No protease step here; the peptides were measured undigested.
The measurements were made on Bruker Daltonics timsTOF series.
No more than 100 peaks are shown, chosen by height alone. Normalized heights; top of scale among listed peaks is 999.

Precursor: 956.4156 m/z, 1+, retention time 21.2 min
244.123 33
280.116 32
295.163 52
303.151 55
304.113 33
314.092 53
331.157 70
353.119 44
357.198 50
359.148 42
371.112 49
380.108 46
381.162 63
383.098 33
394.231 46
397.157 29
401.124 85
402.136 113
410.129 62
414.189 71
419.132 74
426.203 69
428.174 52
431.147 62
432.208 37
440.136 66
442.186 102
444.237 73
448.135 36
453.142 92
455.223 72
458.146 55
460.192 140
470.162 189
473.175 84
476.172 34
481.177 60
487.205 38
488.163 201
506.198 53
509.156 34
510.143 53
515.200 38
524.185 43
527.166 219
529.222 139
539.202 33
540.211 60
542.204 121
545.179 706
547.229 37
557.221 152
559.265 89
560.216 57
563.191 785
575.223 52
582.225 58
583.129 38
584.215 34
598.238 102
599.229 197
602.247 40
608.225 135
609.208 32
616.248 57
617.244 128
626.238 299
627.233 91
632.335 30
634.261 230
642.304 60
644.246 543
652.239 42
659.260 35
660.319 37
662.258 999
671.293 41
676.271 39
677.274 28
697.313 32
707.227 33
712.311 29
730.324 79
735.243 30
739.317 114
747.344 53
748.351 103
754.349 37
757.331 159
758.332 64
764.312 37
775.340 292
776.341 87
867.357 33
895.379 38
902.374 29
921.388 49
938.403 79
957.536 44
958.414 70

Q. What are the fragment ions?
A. y2 +LY at 295.163, y3 +V at 394.231, y7 at 754.349, b6 at 563.191, b7 +V at 662.258, b8 +L at 775.340, b4-H2O at 401.124, b5-H2O at 488.163, b6-H2O at 545.179, b7-H2O at 644.246, b8-H2O at 757.331, a3 at 304.113, a7 at 634.261, a8 at 747.344, parent-H2O at 938.403, int SGV at 244.123, int SSGV at 331.157, b8-H2O isotope at 758.332, b8 isotope at 776.341

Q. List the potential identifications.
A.
  DSESSGVLY (prob. 0.99)

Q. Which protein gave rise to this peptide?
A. Cytokine receptor-like factor 3 (CRLF3, Q8IUI8), residues 297 to 305.